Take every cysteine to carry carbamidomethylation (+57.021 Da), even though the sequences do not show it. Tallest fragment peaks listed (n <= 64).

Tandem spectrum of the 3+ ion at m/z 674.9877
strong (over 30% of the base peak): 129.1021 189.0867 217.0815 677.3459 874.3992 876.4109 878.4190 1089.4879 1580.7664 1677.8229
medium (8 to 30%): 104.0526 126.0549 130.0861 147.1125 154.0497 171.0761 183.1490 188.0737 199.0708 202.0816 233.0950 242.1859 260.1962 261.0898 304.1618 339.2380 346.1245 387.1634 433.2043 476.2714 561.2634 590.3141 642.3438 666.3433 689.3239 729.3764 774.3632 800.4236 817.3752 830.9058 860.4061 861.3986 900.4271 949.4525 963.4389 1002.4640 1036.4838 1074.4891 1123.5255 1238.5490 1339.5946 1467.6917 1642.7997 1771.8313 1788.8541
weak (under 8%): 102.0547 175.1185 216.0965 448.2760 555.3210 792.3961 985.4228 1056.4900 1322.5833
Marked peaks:
y1	147.1125
y2	260.1962
y4	476.2714
y5	590.3141
y6	677.3459
y8	878.4190
y9	949.4525
y10	1036.4838
y11	1123.5255
y12	1238.5490
y13	1339.5946
y14	1467.6917
y15	1580.7664
y16	1677.8229
b2	217.0815
b3	346.1245
b8	900.4271
b10	1074.4891
y1-H2O	129.1021
y1-NH3	130.0861
y2-H2O	242.1859
y7-NH3	774.3632
y8-H2O	860.4061
y8-NH3	861.3986
y16-NH3(2+)	830.9058
y17-H2O	1788.8541
b2-H2O	199.0708
b6-H2O	666.3433
b10-H2O	1056.4900
a2	189.0867
internal-SN	202.0816
internal-PLK	339.2380
internal-PLKTDS	642.3438
E immonium	102.0547
Candidate sequences:
  SEEPLKTDSSASNSNSELK | firm, 99%
Molecular formula: C81H135N23O37; Monoisotopic mass: 2021.9389 Da; Precursor error: +1.2 ppm; Cleavages seen: 15 of 18; Precursor neutral mass: 2021.941 Da; Stretches of unproven order: S1-E2, S12-N13, S16-E17

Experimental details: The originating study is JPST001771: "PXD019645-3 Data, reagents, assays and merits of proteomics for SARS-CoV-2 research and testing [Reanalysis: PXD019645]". Sample conditions: material: cells. The enzyme used for digestion was trypsin. Acquisition instrument: Orbitrap Fusion Lumos.